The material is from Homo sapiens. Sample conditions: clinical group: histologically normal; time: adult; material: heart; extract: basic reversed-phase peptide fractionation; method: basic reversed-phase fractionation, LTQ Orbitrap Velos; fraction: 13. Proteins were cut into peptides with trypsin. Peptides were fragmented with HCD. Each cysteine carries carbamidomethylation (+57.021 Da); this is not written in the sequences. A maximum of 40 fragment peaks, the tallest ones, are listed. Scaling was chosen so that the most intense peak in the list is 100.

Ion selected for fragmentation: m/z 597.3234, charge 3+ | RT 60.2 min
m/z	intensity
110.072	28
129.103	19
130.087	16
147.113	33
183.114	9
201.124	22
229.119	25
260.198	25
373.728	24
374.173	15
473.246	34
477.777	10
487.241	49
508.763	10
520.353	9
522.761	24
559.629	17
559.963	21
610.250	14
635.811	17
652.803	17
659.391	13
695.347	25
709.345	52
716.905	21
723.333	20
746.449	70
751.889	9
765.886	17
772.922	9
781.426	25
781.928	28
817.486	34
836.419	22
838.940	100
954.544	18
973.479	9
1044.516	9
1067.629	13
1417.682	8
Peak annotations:
110.07  H immonium
129.10  y1-H2O
130.09  y1-NH3
147.11  y1
201.12  a2
229.12  b2
260.20  y2
373.73  y6++
374.17  internal-PEF
477.78  y8++
487.24  b8++
520.35  y4
522.76  b9++
559.63  y14+++
559.96  y14+++ iso1
610.25  b5
635.81  b11++
659.39  y11++
709.35  b12++
716.91  y12++
723.33  b6
746.45  y6
765.89  b13++
781.43  y13++
781.93  y13++ iso1
817.49  y7
836.42  b7
838.94  y14++
954.54  y8
973.48  b8
1044.52  b9
1067.63  y9
1417.68  b12
Rank 1: LN[Deamidated]EDHLLHAPEFIIK
Assignment confidence: confident
Calculated monoisotopic mass: 1788.9410 Da
Intensity explained: 88%
Cleavages seen: 13 of 14
Order taken from the database: P10-E11